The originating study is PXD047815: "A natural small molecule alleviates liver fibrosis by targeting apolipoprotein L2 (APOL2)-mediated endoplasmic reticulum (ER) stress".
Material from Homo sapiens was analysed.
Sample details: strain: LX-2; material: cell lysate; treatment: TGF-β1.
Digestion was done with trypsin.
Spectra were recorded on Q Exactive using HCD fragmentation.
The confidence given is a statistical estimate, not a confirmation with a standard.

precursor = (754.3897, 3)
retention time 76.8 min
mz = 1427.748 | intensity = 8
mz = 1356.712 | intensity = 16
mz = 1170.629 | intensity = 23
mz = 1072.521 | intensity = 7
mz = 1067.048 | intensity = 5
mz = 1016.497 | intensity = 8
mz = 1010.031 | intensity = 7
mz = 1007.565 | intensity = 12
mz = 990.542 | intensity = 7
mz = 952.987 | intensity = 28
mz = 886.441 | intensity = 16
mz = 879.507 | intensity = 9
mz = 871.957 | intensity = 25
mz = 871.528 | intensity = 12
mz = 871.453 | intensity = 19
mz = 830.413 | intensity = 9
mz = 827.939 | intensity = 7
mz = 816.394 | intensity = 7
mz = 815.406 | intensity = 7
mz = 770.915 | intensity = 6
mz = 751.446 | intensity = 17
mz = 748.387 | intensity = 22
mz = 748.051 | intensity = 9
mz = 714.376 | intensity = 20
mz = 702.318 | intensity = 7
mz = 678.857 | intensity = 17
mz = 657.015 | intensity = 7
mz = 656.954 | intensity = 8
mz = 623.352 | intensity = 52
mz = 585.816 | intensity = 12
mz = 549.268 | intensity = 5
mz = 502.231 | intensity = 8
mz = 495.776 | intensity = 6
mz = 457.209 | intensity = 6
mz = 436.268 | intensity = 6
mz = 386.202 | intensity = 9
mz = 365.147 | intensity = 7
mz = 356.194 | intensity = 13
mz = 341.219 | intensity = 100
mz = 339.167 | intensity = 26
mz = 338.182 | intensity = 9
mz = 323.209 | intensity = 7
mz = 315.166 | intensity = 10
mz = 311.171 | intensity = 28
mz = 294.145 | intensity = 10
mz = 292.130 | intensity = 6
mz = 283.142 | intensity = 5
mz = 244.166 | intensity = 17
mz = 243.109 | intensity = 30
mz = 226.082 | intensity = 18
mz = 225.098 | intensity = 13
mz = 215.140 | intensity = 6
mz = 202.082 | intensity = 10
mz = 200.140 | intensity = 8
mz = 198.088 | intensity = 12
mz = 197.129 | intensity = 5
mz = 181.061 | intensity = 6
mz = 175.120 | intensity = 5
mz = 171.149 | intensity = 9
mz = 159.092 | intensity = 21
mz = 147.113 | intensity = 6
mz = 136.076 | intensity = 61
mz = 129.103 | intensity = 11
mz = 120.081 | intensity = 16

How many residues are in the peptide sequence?
Peptide length = 19 residues.

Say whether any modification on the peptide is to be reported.
No, none.

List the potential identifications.
SNNKNYLAWYQQKPGQPPK
P(correct): 99%

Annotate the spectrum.
* 129.103 = y1-H2O
* 136.076 = imm(Y)
* 147.113 = y1
* 159.092 = imm(W)
* 202.082 = b2
* 244.166 = y2
* 283.142 = internal PGQ
* 292.130 = internal YQ
* 323.209 = y3-H2O
* 341.219 = y3
* 495.776 = y9-NH3 2+
* 585.816 = y10 2+
* 623.352 = y6
* 678.857 = y11 2+
* 714.376 = y12 2+
* 748.387 = p-H2O 3+
* 751.446 = y7
* 770.915 = y13 2+
* 816.394 = b7-H2O
* 879.507 = y8
* 990.542 = y9-NH3
* 1007.565 = y9
* 1170.629 = y10
* 1356.712 = y11
* 1427.748 = y12

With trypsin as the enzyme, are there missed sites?
missed=1; after K4.

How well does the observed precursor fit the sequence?
Against the calculated m/z of 754.3869, the error is +3.7 ppm.

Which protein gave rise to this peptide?
Immunoglobulin kappa variable 4-1 (IGKV4-1, P06312), residues 53 to 71.